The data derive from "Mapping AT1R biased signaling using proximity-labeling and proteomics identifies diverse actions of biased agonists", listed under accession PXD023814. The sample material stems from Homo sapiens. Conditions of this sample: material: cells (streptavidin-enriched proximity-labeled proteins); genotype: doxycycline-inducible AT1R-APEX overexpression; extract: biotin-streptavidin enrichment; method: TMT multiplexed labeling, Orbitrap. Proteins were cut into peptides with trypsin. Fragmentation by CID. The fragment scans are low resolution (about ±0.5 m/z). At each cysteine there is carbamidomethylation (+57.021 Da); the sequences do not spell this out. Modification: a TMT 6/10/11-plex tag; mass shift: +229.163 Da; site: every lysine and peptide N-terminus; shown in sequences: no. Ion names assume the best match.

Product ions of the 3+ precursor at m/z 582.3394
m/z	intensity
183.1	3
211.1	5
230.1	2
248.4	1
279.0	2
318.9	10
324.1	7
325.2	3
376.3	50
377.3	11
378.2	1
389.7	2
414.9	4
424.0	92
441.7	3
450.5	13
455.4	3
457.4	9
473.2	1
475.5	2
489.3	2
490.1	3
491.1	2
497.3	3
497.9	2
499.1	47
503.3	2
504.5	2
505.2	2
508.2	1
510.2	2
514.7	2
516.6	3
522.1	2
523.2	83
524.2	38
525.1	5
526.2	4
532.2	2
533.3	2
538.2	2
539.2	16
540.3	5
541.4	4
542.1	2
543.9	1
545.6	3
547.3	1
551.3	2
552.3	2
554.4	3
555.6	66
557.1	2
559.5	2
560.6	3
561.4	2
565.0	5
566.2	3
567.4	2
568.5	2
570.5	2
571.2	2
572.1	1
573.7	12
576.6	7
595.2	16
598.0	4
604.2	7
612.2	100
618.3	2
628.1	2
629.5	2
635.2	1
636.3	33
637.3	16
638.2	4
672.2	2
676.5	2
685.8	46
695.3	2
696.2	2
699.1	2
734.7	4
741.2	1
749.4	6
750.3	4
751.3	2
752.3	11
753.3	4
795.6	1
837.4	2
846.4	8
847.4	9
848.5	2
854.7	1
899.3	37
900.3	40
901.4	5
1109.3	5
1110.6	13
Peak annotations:
* 376.3 = y1
* 523.2 = y2
* 636.3 = y3
* 318.9 = y3++
* 749.4 = y4
* 846.4 = y5
* 424.0 = y5++
* 497.3 = y6++
* 532.2 = b3
* 695.3 = b4
* 752.3 = b5
* 899.3 = b6
* 450.5 = b6++
* 499.1 = b7++
* 555.6 = b8++
* 612.2 = b9++
* 685.8 = b10++
* 377.3 = y1 iso1
* 524.2 = y2 iso1
* 637.3 = y3 iso1
* 753.3 = b5 iso1
Candidate: SNTYGFPIIFK, high, 99%
Modified residues: only the fixed ones
Share of listed intensity explained: 69%
Bond coverage: 8 of 10
Source protein: Pyruvate carboxylase, mitochondrial (PC, P11498)
Organism: Homo sapiens
Peptide ends: one end was not made by the enzyme
Stretches of unproven order: S1-T3